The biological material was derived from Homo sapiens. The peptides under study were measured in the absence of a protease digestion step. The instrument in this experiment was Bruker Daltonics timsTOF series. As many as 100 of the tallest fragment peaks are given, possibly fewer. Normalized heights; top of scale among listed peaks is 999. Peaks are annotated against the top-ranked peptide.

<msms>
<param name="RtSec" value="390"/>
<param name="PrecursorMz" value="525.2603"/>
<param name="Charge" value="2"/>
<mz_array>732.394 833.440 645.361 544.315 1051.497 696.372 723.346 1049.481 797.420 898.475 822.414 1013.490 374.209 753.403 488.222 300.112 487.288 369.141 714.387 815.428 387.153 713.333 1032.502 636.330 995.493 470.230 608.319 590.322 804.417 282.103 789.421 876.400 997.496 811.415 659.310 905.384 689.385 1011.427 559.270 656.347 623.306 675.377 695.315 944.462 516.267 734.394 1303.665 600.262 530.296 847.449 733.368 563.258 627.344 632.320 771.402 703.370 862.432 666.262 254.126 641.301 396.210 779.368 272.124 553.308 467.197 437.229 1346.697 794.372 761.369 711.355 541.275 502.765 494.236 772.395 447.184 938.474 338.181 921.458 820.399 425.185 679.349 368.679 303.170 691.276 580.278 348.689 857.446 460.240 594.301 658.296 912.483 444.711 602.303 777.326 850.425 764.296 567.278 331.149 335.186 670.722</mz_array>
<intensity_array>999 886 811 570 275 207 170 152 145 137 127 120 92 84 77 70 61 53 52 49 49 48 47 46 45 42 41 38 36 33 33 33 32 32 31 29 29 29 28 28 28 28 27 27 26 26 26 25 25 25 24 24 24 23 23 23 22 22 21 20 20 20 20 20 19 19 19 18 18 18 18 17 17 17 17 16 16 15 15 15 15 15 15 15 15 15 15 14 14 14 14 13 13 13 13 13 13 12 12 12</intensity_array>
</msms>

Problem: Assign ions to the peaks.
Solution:
303.170 → y2
374.209 → y3
487.288 → y4
544.315 → y5
645.361 → y6
732.394 → y7
833.440 → y8
627.344 → y6-H2O
714.387 → y7-H2O
815.428 → y8-H2O
300.112 → b3-H2O
387.153 → b4-H2O
658.296 → b7-H2O

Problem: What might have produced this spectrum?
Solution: DTTSTGLAQR
Match probability: 99%

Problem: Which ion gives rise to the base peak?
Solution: The signal at m/z 732.394 is annotated y7: the last 7 residues (STGLAQR), charge 1+.

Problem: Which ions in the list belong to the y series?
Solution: y2, y3, y4, y5, y6, y7 and y8.

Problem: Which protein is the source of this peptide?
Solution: Proteasome assembly chaperone 4 (PSMG4, Q5JS54), residues 73 to 82.

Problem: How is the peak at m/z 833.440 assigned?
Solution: You are looking at y8 at m/z 833.440, which corresponds to the last 8 residues (TSTGLAQR), charge 1+.